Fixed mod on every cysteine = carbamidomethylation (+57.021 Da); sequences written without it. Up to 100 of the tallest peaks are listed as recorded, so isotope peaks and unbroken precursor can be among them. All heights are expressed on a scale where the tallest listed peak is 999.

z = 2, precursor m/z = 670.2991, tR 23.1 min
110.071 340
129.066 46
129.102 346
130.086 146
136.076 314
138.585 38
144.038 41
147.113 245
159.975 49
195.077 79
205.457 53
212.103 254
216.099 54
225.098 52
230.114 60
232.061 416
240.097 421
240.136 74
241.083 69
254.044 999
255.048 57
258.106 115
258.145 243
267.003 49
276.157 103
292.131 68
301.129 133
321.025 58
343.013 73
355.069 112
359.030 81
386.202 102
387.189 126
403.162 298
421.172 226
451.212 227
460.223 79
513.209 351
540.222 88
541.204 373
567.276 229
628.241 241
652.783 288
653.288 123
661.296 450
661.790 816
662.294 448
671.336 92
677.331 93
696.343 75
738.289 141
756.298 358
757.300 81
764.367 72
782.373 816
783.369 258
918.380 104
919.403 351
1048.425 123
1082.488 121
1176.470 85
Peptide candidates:
1. QEYHSQYQEK, probability 0.99
Elemental formula: C58H82N16O21
Theoretical neutral mass: 1338.5840 Da
Explained intensity: 66%
Protein: Phosphatidylinositol 3-kinase regulatory subunit gamma (PIK3R3, Q92569)
Residues: 182-191
Protein's organism: Homo sapiens
Neutral mass: 1338.584 Da
Order not shown by the fragments: Q1-E2, S5-Q6, Y7-Q8
What each peak is: 110.071 immonium H, 129.102 y1-H2O, 130.086 y1-NH3, 136.076 immonium Y, 147.113 y1, 216.099 internal SQ, 225.098 internal HS, 230.114 a2, 240.097 b2-H2O, 241.083 b2-NH3, 258.106 b2, 258.145 y2-H2O, 276.157 y2, 292.131 internal QY, 301.129 internal YH, 386.202 y3-H2O, 387.189 y3-NH3, 403.162 b3-H2O, 421.172 b3, 451.212 y7-H2O^2, 460.223 y7^2, 540.222 b4-H2O, 541.204 b4-NH3, 567.276 y4, 628.241 b5-NH3, 661.296 prec-H2O^2, 661.790 prec-NH3^2, 662.294 prec-NH3^2 M+1, 677.331 y5-H2O, 756.298 b6-NH3, 757.300 b6-NH3 M+1, 764.367 y6-H2O, 782.373 y6, 918.380 b7-H2O, 1082.488 y8, 1176.470 b9-NH3

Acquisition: The sample under study is from Homo sapiens. The data were collected using HCD fragmentation.